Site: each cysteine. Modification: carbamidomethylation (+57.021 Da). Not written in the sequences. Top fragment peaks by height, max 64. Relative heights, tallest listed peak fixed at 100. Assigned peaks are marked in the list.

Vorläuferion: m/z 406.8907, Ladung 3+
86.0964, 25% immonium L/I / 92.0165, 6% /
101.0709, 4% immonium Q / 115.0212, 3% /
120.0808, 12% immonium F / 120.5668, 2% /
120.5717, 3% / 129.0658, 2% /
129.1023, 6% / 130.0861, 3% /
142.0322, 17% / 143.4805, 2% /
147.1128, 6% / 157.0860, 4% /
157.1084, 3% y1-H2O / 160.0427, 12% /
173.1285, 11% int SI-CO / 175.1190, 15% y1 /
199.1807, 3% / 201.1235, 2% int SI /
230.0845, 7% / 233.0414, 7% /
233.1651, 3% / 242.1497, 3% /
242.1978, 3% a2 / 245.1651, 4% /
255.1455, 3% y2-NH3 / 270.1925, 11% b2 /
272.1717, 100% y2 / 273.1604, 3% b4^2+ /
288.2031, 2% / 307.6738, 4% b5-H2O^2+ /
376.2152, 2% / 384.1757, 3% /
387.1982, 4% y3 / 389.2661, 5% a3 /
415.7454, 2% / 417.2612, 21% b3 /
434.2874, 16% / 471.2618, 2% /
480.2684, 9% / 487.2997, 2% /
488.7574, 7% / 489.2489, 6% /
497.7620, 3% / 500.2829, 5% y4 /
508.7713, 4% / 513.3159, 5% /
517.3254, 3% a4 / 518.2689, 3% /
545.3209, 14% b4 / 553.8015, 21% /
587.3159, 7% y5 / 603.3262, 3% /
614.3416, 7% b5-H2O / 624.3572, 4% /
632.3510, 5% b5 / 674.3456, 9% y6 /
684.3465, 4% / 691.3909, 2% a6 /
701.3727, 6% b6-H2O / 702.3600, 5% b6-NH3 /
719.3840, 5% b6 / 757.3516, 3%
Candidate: RIFQSSIDPR [99%]
Mods: none
Calculated mass: 1217.6517 Da
Precursor error: -1.1 ppm
Share of listed intensity explained: 60%
Cleavages seen: 8 of 9
Protein match: Mitotic chromosome and X-chromosome-associated protein mix-1 (mix-1, Q09591)
Residues: 198-207
Cleavage: one end was not made by the enzyme
Residues the ladder does not order: R1-I2

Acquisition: Source species: Caenorhabditis elegans. Sample conditions: treatment: BS3 cross-linking; dose: 0.5 mM BS3; extract: in-gel trypsin digest of cross-linked bands. Peptides were generated by digestion with trypsin. Measured on Orbitrap Ascend.